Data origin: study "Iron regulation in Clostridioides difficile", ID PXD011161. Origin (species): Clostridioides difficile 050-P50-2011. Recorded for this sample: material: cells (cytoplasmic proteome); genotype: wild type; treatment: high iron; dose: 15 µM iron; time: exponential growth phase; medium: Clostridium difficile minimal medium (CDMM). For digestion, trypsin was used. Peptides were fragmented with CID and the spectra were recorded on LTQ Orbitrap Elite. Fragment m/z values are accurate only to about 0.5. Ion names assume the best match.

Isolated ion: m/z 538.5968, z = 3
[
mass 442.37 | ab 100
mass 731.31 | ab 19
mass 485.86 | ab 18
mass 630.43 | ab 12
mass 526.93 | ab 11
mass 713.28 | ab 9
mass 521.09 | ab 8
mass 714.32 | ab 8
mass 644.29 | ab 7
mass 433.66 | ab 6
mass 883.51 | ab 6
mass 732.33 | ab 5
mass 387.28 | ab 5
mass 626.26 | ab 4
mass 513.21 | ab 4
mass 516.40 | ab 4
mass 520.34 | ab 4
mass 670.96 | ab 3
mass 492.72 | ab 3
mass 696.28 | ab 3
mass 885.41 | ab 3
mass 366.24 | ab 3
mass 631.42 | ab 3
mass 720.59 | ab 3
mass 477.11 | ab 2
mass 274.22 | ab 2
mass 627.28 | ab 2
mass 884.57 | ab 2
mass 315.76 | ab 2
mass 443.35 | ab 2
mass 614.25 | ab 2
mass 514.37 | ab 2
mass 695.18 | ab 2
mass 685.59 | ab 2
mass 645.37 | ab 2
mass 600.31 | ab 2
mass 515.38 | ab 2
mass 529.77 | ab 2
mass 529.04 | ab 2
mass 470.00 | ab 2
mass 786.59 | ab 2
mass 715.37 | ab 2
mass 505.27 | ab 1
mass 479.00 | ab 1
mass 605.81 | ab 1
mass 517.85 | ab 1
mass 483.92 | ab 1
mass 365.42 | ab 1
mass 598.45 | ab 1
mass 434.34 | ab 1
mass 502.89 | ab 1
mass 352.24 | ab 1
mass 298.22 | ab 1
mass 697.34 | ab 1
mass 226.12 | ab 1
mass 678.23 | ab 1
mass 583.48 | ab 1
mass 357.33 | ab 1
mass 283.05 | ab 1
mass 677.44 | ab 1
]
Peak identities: {"274.22": "y2 +VR", "387.28": "y3 +L", "516.40": "y4 +E", "630.43": "y5 +N", "315.76": "y5 2+", "883.51": "y8 +PGV", "442.37": "y8 2+", "485.86": "y9 2+ +S", "644.29": "b6", "731.31": "b7 +S", "366.24": "b7 2+", "885.41": "b9 +PG", "492.72": "b10 2+ +V", "614.25": "b12 2+ +NE", "670.96": "b13 2+ +L", "720.59": "b14 2+ +V", "513.21": "b5-H2O", "626.26": "b6-H2O", "713.28": "b7-H2O", "631.42": "y5 isotope", "645.37": "b6 isotope", "732.33": "b7 isotope", "884.57": "y8 isotope"}
Best candidate: ENGDDLSPGVNELVR
Estimated probability: 99%
PTMs: none; Monoisotopic mass: 1612.7693 Da; Precursor error: -0.4 ppm; Bonds covered: 8 of 14; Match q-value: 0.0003; Precursor neutral mass: 1612.769 Da